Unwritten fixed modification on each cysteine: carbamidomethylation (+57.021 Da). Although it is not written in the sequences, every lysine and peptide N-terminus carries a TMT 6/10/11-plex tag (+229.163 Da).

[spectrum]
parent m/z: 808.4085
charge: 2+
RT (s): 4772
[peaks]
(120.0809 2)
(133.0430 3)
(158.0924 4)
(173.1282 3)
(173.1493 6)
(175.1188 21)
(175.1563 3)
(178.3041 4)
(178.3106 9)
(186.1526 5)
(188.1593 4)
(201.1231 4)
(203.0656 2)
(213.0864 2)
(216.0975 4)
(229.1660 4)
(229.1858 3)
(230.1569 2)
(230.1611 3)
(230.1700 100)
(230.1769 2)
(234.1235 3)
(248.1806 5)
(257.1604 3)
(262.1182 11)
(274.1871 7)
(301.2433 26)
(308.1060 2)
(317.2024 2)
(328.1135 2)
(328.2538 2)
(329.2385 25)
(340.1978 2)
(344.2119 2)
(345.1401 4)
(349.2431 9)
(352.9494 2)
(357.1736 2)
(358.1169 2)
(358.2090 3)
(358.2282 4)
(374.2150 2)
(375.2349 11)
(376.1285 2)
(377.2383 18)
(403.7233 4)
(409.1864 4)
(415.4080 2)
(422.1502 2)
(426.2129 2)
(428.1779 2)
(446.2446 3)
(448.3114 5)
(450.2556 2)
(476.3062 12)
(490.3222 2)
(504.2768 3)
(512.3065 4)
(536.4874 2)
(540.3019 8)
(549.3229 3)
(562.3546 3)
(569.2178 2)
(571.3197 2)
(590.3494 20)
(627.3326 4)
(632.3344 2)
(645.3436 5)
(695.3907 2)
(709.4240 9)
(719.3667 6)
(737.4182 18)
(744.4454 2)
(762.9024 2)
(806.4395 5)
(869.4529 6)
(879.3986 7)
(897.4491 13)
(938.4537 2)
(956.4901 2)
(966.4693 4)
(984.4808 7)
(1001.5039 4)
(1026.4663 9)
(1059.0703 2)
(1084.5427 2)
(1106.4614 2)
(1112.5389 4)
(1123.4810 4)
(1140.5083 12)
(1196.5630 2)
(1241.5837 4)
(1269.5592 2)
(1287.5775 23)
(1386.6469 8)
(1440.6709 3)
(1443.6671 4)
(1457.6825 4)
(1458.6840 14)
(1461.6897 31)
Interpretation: VFNFCSQETVR
Confidence in the match: secure
Formula: C68[13C]4H111N18[15N]O21S
Calculated monoisotopic mass: 1614.8027 Da
Mass error: -0.2 ppm
Matched intensity: 61%
Source protein: Pancreatic triacylglycerol lipase (Pnlip, Q6P8U6)
Protein positions: 445-455
Taxon: Mus musculus
Peak identities: 230.17 = cleaved tag, 301.24 = a1+, 329.24 = b1+, 1287.58 = y10+, 175.12 = y1+, 590.35 = b3+, 737.42 = b4+, 897.45 = b5+, 1140.51 = y9+, 476.31 = b2+, 375.23 = y3+, 709.42 = a4+, 1026.47 = y8+, 274.19 = y2+, 879.40 = y7+, 984.48 = b6+, 869.45 = a5+, 719.37 = y6+, 448.31 = a2+, 1241.58 = b8+, 966.47 = b6-H2O+, 1112.54 = b7+, 345.14 = internal SQE, 158.09 = y1-NH3+, 1123.48 = y9-NH3+, 409.19 = internal FNF, 133.04 = C(cam) immonium, 504.28 = y4+, 257.16 = y2-NH3+, 562.35 = a3+, 358.21 = y3-NH3+, 1269.56 = y10-H2O+, 569.22 = internal FNFC, 120.08 = F immonium, 422.15 = internal NFC, 1084.54 = a7+, 376.13 = internal CSQ, 632.33 = y5+, 956.49 = a6+, 358.12 = internal CSQ-H2O

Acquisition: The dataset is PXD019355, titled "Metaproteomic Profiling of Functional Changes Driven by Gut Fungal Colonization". Species of origin: Mus musculus. Recorded for this sample: material: jejunal tissue. Cleavage enzyme: trypsin. Run on Orbitrap Fusion Lumos, fragmented with HCD.